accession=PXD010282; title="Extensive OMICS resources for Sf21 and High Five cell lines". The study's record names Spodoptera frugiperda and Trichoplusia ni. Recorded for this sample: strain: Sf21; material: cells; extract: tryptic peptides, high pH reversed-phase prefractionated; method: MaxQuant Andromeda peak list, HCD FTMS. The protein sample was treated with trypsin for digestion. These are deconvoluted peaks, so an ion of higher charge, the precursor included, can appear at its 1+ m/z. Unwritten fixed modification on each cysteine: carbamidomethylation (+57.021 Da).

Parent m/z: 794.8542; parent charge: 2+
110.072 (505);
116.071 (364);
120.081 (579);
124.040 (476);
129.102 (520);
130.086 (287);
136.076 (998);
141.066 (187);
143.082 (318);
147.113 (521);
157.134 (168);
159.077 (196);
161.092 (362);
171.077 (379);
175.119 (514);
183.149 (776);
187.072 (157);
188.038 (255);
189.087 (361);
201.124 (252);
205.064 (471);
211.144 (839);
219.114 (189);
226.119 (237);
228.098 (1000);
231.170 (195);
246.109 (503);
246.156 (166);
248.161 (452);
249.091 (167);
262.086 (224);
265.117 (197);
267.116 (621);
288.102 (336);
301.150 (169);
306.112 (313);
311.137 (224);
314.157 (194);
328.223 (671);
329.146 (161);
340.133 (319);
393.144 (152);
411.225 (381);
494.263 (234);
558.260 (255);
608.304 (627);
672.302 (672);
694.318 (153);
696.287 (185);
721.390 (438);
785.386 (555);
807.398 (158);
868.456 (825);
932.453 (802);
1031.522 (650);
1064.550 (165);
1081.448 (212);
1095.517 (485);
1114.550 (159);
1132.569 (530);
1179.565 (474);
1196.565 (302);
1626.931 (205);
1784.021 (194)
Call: STGM(+15.99)TYFLNM(+15.99)YTK (almost certain, 99%)
Formula: C70H105N15O23S2
Calculated mass: 1587.6949 Da
Mass error: -0.7 ppm
Intensity explained: 56%
Bond coverage: 11 of 12
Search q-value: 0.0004
Neutral mass: 1587.694 Da
Assigned peaks:
228.098,b3-H2O
136.076,immonium Y
868.456,y7-CH4SO
932.453,y7
672.302,y5
1031.522,y8-CH4SO
608.304,y5-CH4SO
120.081,immonium F
785.386,y6
1132.569,y9-CH4SO
147.113,y1
129.102,y1-H2O
246.109,b3
1095.517,y8
248.161,y2
721.390,y6-CH4SO
411.225,y3
171.077,b2-H2O
161.092,a2
189.087,b2
288.102,internal-TGM(+15.99)-H2O
306.112,internal-TGM(+15.99)
1196.565,y9
130.086,y1-NH3
558.260,y4
494.263,y4-CH4SO
329.146,b4-CH4SO
393.144,b4